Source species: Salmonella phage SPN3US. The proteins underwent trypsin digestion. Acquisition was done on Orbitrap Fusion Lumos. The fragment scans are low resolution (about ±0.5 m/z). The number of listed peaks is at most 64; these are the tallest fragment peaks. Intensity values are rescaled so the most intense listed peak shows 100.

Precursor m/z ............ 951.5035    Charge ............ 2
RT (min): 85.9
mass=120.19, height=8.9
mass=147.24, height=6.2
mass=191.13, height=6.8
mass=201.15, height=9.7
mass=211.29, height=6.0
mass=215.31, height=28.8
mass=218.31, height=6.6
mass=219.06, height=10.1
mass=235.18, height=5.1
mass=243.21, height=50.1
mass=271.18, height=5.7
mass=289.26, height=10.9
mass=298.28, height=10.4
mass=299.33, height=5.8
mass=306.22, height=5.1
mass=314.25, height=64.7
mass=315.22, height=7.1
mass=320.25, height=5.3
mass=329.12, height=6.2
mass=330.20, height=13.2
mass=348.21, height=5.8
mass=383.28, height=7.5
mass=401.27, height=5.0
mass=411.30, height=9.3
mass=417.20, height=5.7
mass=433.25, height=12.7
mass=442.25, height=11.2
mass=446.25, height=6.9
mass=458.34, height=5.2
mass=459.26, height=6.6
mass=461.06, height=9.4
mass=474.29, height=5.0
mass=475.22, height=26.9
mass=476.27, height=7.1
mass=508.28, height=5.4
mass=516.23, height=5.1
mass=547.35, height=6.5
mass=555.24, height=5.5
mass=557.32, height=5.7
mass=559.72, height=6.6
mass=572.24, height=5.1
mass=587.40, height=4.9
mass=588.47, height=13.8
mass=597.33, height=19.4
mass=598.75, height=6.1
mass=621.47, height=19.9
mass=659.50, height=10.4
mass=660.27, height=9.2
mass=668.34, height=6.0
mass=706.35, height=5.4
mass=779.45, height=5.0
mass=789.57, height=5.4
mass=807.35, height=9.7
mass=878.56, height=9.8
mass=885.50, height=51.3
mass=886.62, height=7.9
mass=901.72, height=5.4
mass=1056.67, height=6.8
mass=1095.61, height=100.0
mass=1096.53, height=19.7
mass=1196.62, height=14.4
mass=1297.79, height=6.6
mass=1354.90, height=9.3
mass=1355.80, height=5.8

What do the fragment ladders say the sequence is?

At charge 2+, a precursor m/z of 951.5035 gives a neutral mass of 1900.992 Da.

Starting from water plus a proton (19.018), the y series reads from the C-terminus:
y1 147.24: +128.22 = K/Q
y2 218.31: +71.07 = A
y3 289.26: +70.95 = A
y4 475.22: +185.96 = W
y5 588.47: +113.25 = L/I
y6 659.50: +71.03 = A
y8 885.50: +226.00 = a gap consistent with E + P, or L/I + L/I
y10 1095.61: +210.11 = a gap consistent with L/I + P
y11 1196.62: +101.01 = T
y12 1297.79: +101.17 = T
y13 1354.90: +57.11 = G
Intact peptide (MH+) less the final y ion: 547.10 = an unassigned stretch

Reading the b ions from the N-terminus, with a proton (1.007) as the start:
b2 243.21: +242.20 = a gap consistent with E + L/I, or K/Q + N
b3 314.25: +71.04 = A
b4 461.06: +146.81 = F
b? 706.35: +245.29 = a gap consistent with M + N
b? 807.35: +101.00 = T

Joining the ladders at b 461.06 and y 1354.90: 87.05 = S

Partial sequence: {242.20}AFSGTT{210.11}{226.00}ALWAA(K/Q). L stands for leucine or isoleucine, which have the same mass.

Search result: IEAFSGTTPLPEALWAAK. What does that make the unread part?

- IE: calculated 242.127, observed 242.20
- PL: calculated 210.137, observed 210.11
- PE: calculated 226.095, observed 226.00
Total: 1900.993 Da calculated, 1900.992 Da from the precursor.

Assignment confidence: 0.99
Ion assignments:
- 120.19: immonium F
- 147.24: y1
- 201.15: y2-NH3
- 215.31: a2
- 218.31: y2
- 243.21: b2
- 271.18: y3-H2O
- 289.26: y3
- 314.25: b3
- 433.25: a4
- 458.34: y4-NH3
- 461.06: b4
- 475.22: y4
- 476.27: y4 iso1
- 587.40: b6-H2O
- 588.47: y5
- 659.50: y6
- 706.35: b7
- 779.45: a8
- 789.57: b8-H2O
- 807.35: b8
- 885.50: y8
- 1095.61: y10
- 1196.62: y11
- 1297.79: y12
- 1354.90: y13
- 1355.80: y13 iso1